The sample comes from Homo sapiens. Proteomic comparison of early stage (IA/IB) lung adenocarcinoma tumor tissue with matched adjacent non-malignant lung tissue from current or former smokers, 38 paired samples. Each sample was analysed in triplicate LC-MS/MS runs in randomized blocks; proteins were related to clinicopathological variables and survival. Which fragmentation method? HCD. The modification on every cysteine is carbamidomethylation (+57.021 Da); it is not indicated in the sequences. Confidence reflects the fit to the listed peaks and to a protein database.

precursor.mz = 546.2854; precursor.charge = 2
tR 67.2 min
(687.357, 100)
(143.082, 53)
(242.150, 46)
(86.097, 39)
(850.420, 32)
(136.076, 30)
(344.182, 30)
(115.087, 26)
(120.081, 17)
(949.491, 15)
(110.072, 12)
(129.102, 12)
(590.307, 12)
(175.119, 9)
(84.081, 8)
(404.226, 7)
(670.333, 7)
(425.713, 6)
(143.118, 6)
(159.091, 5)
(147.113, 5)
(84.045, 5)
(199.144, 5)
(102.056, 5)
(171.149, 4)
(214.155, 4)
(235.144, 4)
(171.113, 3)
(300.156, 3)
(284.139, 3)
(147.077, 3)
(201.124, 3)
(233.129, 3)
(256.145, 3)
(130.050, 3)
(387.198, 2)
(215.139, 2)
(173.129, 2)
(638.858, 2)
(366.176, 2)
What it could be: {"(+43.01)-VVYPWTQR": 0.99}
Mods: carbamylation on the N-terminus
Elemental formula: C51H74N14O13
Calculated monoisotopic mass: 1090.5560 Da
Precursor error: +0.2 ppm
Share of listed intensity explained: 73%
Cleavages seen: 6 of 7
Labelled peaks:
(687.357, 100) = y(5)
(143.082, 53) = b(1)
(242.150, 46) = b(2)
(86.097, 39) = unknown
(850.420, 32) = y(6)
(136.076, 30) = immonium Y
(344.182, 30) = y(5)++
(115.087, 26) = a(1)
(120.081, 17) = unknown
(949.491, 15) = y(7)
(110.072, 12) = unknown
(129.102, 12) = unknown
(590.307, 12) = y(4)
(175.119, 9) = y(1)
(84.081, 8) = unknown
(404.226, 7) = y(3)
(670.333, 7) = b(5)-H2O
(425.713, 6) = y(6)++
(143.118, 6) = unknown
(159.091, 5) = immonium W
(147.113, 5) = unknown
(84.045, 5) = immonium Q-NH3
(199.144, 5) = unknown
(102.056, 5) = unknown
(171.149, 4) = unknown
(214.155, 4) = a(2)
(235.144, 4) = unknown
(171.113, 3) = unknown
(300.156, 3) = unknown
(284.139, 3) = int PW
(147.077, 3) = unknown
(201.124, 3) = unknown
(233.129, 3) = unknown
(256.145, 3) = int PW-CO
(130.050, 3) = unknown
(387.198, 2) = unknown
(215.139, 2) = unknown
(173.129, 2) = unknown
(638.858, 2) = unknown
(366.176, 2) = unknown